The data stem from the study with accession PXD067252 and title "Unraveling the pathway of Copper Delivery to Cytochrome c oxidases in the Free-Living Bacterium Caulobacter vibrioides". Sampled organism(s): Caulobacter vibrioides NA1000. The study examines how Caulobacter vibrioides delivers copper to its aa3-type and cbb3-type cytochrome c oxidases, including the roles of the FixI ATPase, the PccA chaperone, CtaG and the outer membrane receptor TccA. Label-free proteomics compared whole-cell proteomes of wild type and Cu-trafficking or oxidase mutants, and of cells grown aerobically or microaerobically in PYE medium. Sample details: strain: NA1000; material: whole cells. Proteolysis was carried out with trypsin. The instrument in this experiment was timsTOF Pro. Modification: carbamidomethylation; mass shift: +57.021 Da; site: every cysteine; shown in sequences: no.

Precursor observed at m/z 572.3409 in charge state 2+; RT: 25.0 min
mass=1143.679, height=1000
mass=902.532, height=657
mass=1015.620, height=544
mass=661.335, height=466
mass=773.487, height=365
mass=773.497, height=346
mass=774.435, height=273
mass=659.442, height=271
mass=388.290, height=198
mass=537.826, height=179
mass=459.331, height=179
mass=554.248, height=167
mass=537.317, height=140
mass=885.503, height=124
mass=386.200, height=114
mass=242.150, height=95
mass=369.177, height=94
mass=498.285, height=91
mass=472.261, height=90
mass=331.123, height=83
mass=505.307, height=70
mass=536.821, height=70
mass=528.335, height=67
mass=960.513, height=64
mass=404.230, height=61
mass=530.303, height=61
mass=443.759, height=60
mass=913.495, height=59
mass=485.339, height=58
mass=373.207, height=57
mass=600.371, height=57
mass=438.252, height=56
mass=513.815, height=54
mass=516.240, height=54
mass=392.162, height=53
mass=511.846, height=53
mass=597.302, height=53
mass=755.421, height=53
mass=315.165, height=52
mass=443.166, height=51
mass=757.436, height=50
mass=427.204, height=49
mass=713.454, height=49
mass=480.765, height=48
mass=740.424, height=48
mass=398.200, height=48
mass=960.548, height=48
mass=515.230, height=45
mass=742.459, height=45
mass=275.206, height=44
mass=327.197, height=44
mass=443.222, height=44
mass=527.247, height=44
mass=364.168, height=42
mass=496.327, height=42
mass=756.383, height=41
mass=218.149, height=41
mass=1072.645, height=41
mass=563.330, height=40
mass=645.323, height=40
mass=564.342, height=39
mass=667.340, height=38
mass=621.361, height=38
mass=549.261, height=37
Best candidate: AGLENSIALKK [50%] / AGIENSIALKK [50%]
Interpreted peaks, assuming the first: 242.150 [b3]; 275.206 [y2]; 315.165 [internal NSI]; 331.123 [internal ENS]; 388.290 [y3]; 459.331 [y4]; 536.821 [y10^2]; 554.248 [b6-18]; 563.330 [parent-18^2]; 659.442 [y6]; 667.340 [b7-18]; 756.383 [b8]; 773.487 [y7]; 885.503 [y8-17]; 902.532 [y8]; 1015.620 [y9]; 1072.645 [y10]; 1143.679 [parent]